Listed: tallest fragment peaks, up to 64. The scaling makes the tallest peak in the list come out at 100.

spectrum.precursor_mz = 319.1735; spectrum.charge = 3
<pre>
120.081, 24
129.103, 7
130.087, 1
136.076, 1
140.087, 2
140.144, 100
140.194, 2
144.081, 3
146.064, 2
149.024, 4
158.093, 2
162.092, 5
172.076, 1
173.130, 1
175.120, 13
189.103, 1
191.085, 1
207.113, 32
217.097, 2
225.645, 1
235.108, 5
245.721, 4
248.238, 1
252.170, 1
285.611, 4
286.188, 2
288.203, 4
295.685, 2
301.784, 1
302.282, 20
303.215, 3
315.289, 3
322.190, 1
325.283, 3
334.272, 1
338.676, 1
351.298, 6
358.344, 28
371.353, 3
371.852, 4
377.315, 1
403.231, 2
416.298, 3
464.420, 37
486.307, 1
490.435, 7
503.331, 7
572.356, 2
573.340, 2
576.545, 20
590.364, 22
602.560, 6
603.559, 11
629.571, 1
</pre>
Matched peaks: immonium F (120.081), y1-NH3 (158.093), y1 (175.120), a2 (191.085), y4++ (252.170), y2-NH3 (286.188), y5++ (295.685), y2 (303.215), y3 (416.298), y4-NH3 (486.307), y4 (503.331), y5-H2O (572.356), y5-NH3 (573.340), y5 (590.364)
Candidate: MSFSSLKR
Match confidence: 99%
Modified residues: none
Elemental formula: C41H70N12O12S
Error: +3.1 ppm
Bond coverage: 5 of 7
Source protein: Merlin (NF2, P35240)
Organism: Homo sapiens
Measured neutral mass: 954.499 Da
Stretches of unproven order: M1-F3

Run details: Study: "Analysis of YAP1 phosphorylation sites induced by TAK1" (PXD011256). Source organism: Homo sapiens. Experimental condition: strain: HEK293T; material: cells; genotype: Flag-YAP with HA-TAK1 kinase-dead overexpression; extract: anti-Flag immunoprecipitate (YAP). Peptides were produced with trypsin as the protease. Precursors were fragmented using HCD; instrument: LTQ Orbitrap Elite.